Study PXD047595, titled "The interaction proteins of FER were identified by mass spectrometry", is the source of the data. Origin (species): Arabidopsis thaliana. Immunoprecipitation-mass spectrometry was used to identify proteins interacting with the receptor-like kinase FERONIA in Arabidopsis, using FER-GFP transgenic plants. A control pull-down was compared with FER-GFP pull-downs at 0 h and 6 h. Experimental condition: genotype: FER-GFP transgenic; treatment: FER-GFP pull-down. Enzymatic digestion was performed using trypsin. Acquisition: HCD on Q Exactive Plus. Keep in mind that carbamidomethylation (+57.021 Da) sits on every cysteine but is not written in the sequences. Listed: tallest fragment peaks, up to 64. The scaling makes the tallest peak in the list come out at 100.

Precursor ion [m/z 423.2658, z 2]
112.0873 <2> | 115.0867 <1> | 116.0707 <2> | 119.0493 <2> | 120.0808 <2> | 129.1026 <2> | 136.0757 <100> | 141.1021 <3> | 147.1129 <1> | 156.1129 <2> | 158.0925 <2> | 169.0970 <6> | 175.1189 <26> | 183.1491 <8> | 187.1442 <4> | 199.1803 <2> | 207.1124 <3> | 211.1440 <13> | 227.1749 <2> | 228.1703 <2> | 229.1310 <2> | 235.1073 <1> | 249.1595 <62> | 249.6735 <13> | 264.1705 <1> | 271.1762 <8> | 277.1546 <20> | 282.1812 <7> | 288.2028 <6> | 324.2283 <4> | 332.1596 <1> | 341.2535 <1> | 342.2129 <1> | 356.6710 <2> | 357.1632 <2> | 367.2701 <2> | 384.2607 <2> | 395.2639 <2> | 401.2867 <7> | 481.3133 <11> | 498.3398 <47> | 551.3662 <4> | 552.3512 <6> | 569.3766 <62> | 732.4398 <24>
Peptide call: LYAPLIR
Confidence: almost certain
Elemental formula: C41H68N10O9 | Calculated mass: 844.5171 Da | Bonds covered: 6 of 6 | Observed mass: 844.517 Da | Cleavage: one end was not made by the enzyme | Residues whose order the peaks leave open: none
Ions assigned:
- Imm-R-NH3, 112.09
- Imm-Y, 136.08
- int(AP-CO), 141.10
- y1-NH3+, 158.09
- int(AP), 169.10
- y1+, 175.12
- int(PL-CO), 183.15
- int(LI-CO), 199.18
- int(YA-CO), 207.11
- int(PL), 211.14
- int(LI), 227.17
- int(YA), 235.11
- a2+, 249.16
- y4++, 249.67
- y2-NH3+, 271.18
- b2+, 277.15
- int(APL), 282.18
- y2+, 288.20
- int(PLI), 324.23
- int(YAP), 332.16
- y3-NH3+, 384.26
- int(APLI), 395.26
- y3+, 401.29
- y4-NH3+, 481.31
- y4+, 498.34
- y5-NH3+, 552.35
- y5+, 569.38
- y6+, 732.44